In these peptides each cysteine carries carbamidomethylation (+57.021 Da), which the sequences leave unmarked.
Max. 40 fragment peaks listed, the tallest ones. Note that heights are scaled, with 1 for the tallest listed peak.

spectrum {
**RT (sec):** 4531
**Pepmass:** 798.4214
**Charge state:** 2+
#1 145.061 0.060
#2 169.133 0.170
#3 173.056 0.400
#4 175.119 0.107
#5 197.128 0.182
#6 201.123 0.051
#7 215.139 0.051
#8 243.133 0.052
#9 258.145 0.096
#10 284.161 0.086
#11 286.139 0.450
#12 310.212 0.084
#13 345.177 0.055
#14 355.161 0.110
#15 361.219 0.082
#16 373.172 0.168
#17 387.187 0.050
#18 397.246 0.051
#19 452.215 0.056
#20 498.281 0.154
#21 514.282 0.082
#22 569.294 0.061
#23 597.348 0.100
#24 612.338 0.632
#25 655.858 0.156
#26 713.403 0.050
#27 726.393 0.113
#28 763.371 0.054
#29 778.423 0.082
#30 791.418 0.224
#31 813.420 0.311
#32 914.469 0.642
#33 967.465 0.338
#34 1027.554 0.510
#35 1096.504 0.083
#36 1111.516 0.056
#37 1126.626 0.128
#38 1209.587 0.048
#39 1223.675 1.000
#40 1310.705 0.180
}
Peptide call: [+43.0058]-ELSPVLTSEVHSVR
Probability: 0.99
Calculated mass: 1594.8315 Da; Explained intensity: 86%; Bonds covered: 12 of 13; Protein: Integrator complex subunit 13 (INTS13, Q9NVM9); Protein positions: 225-238; Stretches of unproven order: S12-V13
Peaks accounted for: a1 at 145.061 | internal PV-CO at 169.133 | b1 at 173.056 | y1 at 175.119 | internal PV at 197.128 | internal LS at 201.123 | internal LT at 215.139 | a2 at 258.145 | internal SPV at 284.161 | b2 at 286.139 | internal PVL at 310.212 | a3 at 345.177 | b3-H2O at 355.161 | y3 at 361.219 | b3 at 373.172 | internal LSPV at 397.246 | b4-H2O at 452.215 | y4 at 498.281 | y9(2+) at 514.282 | b5 at 569.294 | y5 at 597.348 | y11(2+) at 612.338 | y12(2+) at 655.858 | y6 at 726.393 | y7 at 813.420 | y8 at 914.469 | y9 at 1027.554 | y10 at 1126.626 | y11 at 1223.675 | y12 at 1310.705

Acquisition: The sample originates from Homo sapiens. Recorded for this sample: strain: NB4; material: cells; medium: RPMI-1640; method: label-free nanoLC-MS/MS, Q Exactive, Top10 HCD. The digesting enzyme was trypsin. Fragmentation mode: HCD.